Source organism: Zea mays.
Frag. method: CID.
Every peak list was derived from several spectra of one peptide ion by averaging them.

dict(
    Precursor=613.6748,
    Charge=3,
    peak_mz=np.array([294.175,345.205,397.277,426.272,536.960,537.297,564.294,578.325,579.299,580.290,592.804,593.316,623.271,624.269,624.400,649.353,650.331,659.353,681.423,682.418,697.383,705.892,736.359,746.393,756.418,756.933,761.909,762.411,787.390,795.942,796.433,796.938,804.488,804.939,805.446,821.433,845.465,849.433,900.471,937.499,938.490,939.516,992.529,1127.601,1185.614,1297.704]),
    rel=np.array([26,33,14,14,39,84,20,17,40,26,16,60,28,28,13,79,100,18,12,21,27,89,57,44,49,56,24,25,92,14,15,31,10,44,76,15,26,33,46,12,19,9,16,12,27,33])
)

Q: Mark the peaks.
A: 579.30 [y4], 650.33 [y5 +A], 787.39 [y6 +H], 900.47 [y7 +L], 1127.60 [y9 +NL], 564.29 [y9(2+)], 592.80 [y10(2+) +G], 1297.70 [y11 +L], 649.35 [y11(2+)], 705.89 [y12(2+) +I], 756.42 [y13(2+) +T], 804.94 [y14(2+) +P], 536.96 [y14(3+)], 939.52 [b9], 697.38 [y12-NH3(2+)], 795.94 [y14-H2O(2+)], 796.43 [y14-NH3(2+)], 845.47 [y15-H2O(2+)], 805.45 [y14(2+)+i]

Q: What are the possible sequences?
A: MVPTILGNLLHAFAWR
Confidence: 99%
Other possibilities: none